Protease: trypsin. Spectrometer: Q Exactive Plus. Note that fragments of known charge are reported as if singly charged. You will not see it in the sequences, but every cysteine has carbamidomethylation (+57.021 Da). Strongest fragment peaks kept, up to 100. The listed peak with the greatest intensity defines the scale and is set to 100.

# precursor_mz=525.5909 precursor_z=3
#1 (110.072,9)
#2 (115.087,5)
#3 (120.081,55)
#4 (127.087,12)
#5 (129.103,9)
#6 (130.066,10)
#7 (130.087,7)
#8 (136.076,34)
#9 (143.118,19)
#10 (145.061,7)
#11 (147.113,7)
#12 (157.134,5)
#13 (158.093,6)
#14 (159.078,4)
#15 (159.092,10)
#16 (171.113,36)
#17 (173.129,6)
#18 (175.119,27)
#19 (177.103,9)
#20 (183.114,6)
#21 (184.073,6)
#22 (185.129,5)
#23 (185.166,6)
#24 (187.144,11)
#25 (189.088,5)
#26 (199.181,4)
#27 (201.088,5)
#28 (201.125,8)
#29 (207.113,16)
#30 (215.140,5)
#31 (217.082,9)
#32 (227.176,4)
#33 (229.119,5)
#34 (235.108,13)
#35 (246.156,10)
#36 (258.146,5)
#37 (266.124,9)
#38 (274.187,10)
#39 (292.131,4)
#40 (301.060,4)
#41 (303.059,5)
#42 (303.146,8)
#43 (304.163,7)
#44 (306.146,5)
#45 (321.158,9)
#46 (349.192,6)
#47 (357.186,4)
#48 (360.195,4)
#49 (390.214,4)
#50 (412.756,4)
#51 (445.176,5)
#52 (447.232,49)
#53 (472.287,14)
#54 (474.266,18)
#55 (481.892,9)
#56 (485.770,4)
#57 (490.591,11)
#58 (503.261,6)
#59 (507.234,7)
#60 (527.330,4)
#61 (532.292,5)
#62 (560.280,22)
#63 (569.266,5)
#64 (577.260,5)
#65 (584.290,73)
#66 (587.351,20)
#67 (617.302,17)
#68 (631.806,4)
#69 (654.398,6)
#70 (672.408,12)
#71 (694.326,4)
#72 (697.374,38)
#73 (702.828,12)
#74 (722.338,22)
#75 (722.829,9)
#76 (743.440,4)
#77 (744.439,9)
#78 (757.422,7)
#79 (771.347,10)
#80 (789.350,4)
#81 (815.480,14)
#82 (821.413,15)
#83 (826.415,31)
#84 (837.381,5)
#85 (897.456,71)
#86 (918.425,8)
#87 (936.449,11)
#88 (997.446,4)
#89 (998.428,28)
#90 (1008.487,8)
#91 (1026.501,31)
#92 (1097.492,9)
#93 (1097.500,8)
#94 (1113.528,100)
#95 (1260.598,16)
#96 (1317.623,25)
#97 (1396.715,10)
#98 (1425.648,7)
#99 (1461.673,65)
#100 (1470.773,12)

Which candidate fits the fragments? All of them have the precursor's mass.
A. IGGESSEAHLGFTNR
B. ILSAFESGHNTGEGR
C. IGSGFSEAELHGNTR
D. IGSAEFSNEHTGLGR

The answer is C. Match counts for b and y ions: 5 for A, 3 for B, 16 for C and 6 for D.

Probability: 0.99
Marked peaks: 110.072 is imm. H, 120.081 is imm. F, 143.118 is a2, 145.061 is int. GS, 158.093 is y1-NH3, 171.113 is b2, 175.119 is y1, 189.088 is int. SE-CO, 201.088 is int. EA, 207.113 is int. FS-CO, 217.082 is int. SE, 235.108 is int. FS, 258.146 is b3, 292.131 is int. SGF, 349.192 is y6²⁺, 390.214 is y3, 447.232 is y4, 584.290 is y5, 697.374 is y6, 702.828 is y13²⁺, 722.338 is y14-H2O²⁺, 722.829 is y14-NH3²⁺, 826.415 is y7, 897.456 is y8, 1008.487 is y9-H2O, 1026.501 is y9, 1113.528 is y10, 1260.598 is y11, 1317.623 is y12, 1461.673 is y14